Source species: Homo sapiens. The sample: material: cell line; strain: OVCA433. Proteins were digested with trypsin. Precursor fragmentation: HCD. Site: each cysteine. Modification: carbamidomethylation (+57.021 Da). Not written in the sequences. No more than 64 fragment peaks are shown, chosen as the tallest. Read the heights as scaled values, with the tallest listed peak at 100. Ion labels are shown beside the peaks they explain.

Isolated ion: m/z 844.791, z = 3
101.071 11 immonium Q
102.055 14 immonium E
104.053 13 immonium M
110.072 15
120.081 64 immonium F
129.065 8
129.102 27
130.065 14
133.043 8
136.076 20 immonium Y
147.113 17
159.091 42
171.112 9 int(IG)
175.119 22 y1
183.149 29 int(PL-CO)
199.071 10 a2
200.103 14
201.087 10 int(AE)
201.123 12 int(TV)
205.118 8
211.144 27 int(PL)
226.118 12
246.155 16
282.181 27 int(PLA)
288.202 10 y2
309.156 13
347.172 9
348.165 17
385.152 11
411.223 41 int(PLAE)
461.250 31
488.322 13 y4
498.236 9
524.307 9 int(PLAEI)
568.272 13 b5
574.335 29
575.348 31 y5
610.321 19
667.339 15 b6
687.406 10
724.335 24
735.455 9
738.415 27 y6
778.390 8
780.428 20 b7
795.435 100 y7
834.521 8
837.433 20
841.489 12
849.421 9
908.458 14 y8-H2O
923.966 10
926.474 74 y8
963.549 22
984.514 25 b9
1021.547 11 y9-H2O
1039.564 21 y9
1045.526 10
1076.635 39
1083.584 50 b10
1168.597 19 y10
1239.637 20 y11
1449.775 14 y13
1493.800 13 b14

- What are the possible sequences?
  (pyro)-QDNKVVIGFVPLAEIMGYSTVLR (prob. 99%)

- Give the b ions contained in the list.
  b5, b6, b7, b9, b10 and b14.

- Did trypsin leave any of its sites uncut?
  The number of missed sites is 1: after K4.

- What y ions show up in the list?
  y1, y2, y4, y5, y6, y7, y8, y9, y10, y11 and y13.